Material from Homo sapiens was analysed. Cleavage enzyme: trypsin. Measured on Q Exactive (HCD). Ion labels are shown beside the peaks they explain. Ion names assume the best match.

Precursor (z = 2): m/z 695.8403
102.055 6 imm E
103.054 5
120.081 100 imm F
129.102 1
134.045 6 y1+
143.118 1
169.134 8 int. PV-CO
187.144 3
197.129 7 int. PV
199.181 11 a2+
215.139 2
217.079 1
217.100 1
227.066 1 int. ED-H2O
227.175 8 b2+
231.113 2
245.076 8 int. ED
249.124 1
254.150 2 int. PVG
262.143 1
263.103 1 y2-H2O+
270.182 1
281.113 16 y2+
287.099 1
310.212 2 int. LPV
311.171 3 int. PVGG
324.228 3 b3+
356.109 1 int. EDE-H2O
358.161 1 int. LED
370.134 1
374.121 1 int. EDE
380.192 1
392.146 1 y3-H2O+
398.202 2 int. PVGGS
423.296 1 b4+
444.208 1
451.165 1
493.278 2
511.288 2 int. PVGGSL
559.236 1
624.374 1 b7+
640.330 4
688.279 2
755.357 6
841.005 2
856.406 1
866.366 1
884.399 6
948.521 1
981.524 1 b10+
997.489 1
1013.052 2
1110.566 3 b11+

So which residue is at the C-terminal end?
Aspartate, D.

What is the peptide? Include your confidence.
LLPVGGSLEDEFD - 99%